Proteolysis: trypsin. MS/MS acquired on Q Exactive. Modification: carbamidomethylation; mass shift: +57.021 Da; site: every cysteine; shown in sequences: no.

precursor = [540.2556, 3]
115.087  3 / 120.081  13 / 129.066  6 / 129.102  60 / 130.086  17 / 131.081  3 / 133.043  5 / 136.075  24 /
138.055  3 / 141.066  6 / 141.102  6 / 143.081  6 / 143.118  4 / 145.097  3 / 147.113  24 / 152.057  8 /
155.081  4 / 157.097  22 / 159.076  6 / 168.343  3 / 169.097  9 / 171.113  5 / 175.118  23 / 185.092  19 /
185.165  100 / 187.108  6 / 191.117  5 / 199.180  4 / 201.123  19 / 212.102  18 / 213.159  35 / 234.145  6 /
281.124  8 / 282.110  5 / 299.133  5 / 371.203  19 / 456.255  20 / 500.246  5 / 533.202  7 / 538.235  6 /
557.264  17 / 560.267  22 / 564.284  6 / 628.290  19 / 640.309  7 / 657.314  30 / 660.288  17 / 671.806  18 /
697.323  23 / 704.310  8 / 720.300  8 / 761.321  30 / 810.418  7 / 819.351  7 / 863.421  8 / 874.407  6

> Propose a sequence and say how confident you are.
LVSPNSM(ox)IGM(ox)GEHSK, 99%

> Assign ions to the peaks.
129.102 y1-H2O, 130.086 y1-NH3, 147.113 y1, 185.165 a2, 213.159 b2, 234.145 y2, 281.124 internal-SPN-H2O, 299.133 internal-SPN, 371.203 y3, 500.246 y4, 557.264 y5, 628.290 y12-CH4SO 2+, 640.309 y6-CH4SO, 660.288 y12 2+, 697.323 y7-CH4SO, 761.321 y7, 874.407 y8

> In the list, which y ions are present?
y1, y2, y3, y4, y5, y7, y8 and y12.

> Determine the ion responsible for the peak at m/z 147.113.
Ion y1 is the peak at m/z 147.113: the last residue (K), charge 1+.

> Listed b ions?
b2.

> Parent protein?
Vesicle-fusing ATPase (PANT1444_LOCUS13043, A0A7S0EUD4), residues 23 to 37.